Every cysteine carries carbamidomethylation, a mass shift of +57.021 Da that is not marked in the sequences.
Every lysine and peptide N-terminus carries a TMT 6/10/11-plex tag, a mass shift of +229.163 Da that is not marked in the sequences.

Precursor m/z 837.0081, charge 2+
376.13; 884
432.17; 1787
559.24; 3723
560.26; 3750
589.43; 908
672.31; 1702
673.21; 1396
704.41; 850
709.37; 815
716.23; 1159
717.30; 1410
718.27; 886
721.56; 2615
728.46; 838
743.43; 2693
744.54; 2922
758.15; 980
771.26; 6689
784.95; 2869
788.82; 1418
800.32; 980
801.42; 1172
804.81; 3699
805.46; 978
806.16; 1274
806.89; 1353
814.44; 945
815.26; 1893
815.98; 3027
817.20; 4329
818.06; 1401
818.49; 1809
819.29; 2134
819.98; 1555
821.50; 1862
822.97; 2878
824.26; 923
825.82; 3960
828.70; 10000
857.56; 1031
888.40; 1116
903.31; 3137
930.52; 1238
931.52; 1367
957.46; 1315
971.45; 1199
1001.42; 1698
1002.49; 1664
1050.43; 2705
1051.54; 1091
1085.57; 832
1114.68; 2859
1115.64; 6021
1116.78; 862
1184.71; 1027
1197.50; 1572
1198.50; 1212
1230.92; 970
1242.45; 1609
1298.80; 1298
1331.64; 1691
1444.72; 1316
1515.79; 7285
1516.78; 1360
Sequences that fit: {"LTDLAINNVNK": "50%", "LTDLALNNVNK": "50%"}
I/L variants: identical fragment masses.
Observed mass: 1672.002 Da
Annotation for the first candidate: 817.20 [y5], 559.24 [b3], 1114.68 [y8], 743.43 [b5], 672.31 [b4], 1001.42 [y7], 818.06 [y5 isotope], 930.52 [y6], 800.32 [y5-NH3], 589.43 [y3], 376.13 [y1]

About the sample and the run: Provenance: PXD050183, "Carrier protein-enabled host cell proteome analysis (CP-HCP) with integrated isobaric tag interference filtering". The sample derives from Escherichia coli. Proteolysis was carried out with trypsin. Instrument: Orbitrap Fusion; fragmentation: CID. Fragment tolerance: 0.5 m/z.